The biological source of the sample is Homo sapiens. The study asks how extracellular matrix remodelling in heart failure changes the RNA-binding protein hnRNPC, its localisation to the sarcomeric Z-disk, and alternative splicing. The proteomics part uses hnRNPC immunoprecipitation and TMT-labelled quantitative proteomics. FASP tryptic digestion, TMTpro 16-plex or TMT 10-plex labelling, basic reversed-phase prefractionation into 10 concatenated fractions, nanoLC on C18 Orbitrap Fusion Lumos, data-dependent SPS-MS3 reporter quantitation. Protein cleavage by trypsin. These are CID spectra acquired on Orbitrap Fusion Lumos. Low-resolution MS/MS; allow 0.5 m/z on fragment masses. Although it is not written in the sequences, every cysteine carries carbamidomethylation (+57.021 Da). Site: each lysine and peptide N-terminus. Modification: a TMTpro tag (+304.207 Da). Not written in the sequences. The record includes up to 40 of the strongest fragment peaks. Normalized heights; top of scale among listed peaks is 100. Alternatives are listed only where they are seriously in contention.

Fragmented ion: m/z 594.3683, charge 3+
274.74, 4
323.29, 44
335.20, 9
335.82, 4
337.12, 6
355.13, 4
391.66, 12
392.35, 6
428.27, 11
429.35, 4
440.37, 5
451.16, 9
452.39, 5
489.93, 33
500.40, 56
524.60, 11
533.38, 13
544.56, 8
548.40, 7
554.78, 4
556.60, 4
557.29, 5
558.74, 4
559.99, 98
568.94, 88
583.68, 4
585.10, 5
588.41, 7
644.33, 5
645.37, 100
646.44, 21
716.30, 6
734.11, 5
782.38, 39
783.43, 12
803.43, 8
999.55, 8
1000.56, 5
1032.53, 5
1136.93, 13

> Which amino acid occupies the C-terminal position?
The residue is lysine (K).

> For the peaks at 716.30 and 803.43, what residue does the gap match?
Subtraction gives 87.13, which matches the residue mass of serine (S) (87.03).

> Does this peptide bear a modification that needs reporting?
No modifications to list.

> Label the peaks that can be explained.
274.74 = y2^2; 323.29 = y3^2; 335.20 = b3^2; 391.66 = b4^2; 440.37 = b5^2; 451.16 = y1; 489.93 = b6^2; 500.40 = y7^2; 533.38 = b7^2; 548.40 = y2; 559.99 = b8-18^2; 568.94 = b8^2; 588.41 = prec-18^3; 645.37 = y3; 646.44 = y3 13C; 716.30 = y4; 782.38 = b4; 783.43 = b4 13C; 803.43 = y5; 999.55 = y7; 1000.56 = y7 13C

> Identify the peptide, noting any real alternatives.
VQHLPVSAPPK (confident)